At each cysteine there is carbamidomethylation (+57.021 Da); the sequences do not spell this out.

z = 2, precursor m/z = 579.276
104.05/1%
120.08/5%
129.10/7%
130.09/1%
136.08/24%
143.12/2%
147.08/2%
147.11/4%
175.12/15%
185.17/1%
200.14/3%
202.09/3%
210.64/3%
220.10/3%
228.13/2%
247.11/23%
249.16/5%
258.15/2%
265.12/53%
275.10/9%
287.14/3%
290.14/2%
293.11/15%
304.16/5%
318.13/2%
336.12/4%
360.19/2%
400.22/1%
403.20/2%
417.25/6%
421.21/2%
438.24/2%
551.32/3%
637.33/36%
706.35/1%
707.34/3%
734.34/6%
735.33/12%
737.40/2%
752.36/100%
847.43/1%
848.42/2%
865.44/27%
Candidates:
  EYIN(+0.98)GYIER (confidence 0.99)
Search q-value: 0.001; Measured neutral mass: 1156.537 Da
Ions assigned: y1+ (175.12), y2+ (304.16), y3+ (417.25), y5+ (637.33), y6+ (752.36), y7+ (865.44), b2+ (293.11), y2-NH3+ (287.14), y3-NH3+ (400.22), y6-H2O+ (734.34), y6-NH3+ (735.33), y7-H2O+ (847.43), y7-NH3+ (848.42), b2-H2O+ (275.10), a2+ (265.12), N(+0.98)GY internal (336.12), Imm-Y (136.08)

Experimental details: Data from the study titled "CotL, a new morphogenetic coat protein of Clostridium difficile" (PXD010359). The sample material stems from Clostridioides difficile 630. The sample: strain: 630; material: spores; extract: total spore proteins, urea 8 M. Proteins were digested with trypsin. Instrument = Q Exactive HF; fragmentation = HCD.